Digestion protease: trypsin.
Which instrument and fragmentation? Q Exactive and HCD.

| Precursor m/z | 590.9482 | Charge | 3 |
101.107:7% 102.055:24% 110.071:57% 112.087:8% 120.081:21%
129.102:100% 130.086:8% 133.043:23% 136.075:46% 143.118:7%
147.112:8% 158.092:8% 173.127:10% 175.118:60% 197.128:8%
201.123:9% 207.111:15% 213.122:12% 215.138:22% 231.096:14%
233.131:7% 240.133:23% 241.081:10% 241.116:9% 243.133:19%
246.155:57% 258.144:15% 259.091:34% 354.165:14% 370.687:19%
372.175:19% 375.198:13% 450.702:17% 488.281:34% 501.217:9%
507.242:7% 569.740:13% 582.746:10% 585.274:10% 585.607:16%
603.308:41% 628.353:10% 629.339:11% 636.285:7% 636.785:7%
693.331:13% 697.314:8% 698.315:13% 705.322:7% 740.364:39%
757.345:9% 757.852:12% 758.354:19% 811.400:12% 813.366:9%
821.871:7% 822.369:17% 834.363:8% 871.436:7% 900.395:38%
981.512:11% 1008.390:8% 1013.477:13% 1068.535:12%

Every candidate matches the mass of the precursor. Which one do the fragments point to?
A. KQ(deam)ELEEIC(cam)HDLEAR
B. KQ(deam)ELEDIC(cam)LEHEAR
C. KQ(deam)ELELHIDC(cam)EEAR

A (KQ(deam)ELEEIC(cam)HDLEAR).

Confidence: 99%
Fragment ions: y1 175.118; y2 246.155; y3 375.198; y4 488.281; y5 603.308; y6 740.364; y6++ 370.687; y7 900.395; y7++ 450.702; y8 1013.477; y8++ 507.242; y10++ 636.285; y12++ 757.345; y13++ 821.871; b2 258.144; b6 758.354; b7 871.436; y1-NH3 158.092; b2-H2O 240.133; b2-NH3 241.116; a1 101.107; prec-NH3+++ 585.274; internal EL-CO 215.138; internal Q(deam)E-CO 231.096; internal Q(deam)E-H2O 241.081; internal EL 243.133; internal Q(deam)E 259.091; internal Q(deam)EL-H2O 354.165; internal Q(deam)EL 372.175; internal Q(deam)ELE 501.217; E immonium 102.055; H immonium 110.071; R-NH3 immonium 112.087; C(cam) immonium 133.043; prec-NH3+++ M+1 585.607; y10++ M+1 636.785; y12++ M+1 757.852